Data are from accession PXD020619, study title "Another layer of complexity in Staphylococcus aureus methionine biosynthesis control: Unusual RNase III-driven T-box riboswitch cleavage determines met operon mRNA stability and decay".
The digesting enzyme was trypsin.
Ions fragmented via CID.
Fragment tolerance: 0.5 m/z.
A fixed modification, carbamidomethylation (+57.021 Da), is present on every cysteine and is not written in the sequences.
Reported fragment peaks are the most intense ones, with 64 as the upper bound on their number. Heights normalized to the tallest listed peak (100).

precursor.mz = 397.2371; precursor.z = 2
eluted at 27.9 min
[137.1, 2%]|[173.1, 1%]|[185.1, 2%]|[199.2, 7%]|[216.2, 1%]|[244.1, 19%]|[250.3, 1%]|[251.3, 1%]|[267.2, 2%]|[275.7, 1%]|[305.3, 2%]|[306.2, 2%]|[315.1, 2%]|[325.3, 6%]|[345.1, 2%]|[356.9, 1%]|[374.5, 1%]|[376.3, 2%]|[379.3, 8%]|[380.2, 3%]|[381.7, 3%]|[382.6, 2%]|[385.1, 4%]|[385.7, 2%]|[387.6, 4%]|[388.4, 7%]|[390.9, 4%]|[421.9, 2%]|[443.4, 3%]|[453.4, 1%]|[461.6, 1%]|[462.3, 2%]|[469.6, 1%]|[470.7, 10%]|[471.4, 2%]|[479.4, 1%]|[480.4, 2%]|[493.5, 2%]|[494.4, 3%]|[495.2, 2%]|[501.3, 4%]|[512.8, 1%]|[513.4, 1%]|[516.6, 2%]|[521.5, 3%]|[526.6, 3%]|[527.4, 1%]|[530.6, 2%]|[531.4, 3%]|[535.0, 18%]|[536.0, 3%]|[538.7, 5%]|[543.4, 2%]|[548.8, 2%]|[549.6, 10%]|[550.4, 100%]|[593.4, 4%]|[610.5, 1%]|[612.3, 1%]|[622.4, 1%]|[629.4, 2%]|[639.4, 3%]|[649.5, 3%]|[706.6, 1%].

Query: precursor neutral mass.
First m/z − 1.00728, then × 2: 792.460 Da.

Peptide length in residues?
8 residues in total.

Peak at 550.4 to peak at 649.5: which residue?
The separation is 99.1, consistent with valine (V) at residue mass 99.1.

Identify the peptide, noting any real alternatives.
SGVPNAIK(+8.01), 0.99

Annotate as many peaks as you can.
m/z 550.4: y(5)
m/z 244.1: b(3)
m/z 388.4: prec-18^2
m/z 325.3: y(6)^2
m/z 639.4: b(7)
m/z 649.5: y(6)

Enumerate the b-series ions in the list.
b3 and b7.

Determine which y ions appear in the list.
y5 and y6.

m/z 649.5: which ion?
m/z 649.5, ion y(6), the last 6 residues (VPNAIK), charge 1+.